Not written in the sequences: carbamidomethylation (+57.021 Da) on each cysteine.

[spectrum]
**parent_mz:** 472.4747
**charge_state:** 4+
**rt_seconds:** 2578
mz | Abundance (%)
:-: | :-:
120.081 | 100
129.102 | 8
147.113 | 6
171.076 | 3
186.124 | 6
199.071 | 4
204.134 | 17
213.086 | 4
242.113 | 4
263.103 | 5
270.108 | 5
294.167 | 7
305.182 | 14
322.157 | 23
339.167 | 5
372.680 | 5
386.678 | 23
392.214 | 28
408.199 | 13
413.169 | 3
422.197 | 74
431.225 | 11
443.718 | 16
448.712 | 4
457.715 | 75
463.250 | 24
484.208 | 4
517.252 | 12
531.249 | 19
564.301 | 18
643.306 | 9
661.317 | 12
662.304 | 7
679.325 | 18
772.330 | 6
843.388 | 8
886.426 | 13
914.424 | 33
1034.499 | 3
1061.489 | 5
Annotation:
120.081 imm F
129.102 y1-H2O
147.113 y1
186.124 y2-H2O
204.134 y2
213.086 PD internal
263.103 FD internal
294.167 b2
305.182 y3
322.157 b5++
386.678 b6++
392.214 y4
413.169 PDEA internal
422.197 b7++
431.225 b3
448.712 b8-H2O++
457.715 b8++
463.250 y5
484.208 PDEAA internal
531.249 b9++
564.301 y6
643.306 b5
661.317 y7-H2O
679.325 y7
843.388 b7
886.426 a8
914.424 b8
1061.489 b9
Best candidate: HRHPDEAAFFDTASTGK
ID confidence: 99%
Theoretical neutral mass: 1885.8707 Da | Precursor mass error: -0.5 ppm | Species: Homo sapiens | Observed mass: 1885.870 Da

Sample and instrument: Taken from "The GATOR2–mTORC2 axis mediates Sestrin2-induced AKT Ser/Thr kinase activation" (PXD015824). The sample was taken from Homo sapiens. Conditions of this sample: strain: HepG2; material: cell lysate; extract: anti-Flag pull-down; time: 24 h after adenovirus. Cleavage enzyme: trypsin. Instrument = Orbitrap Fusion; fragmentation = HCD.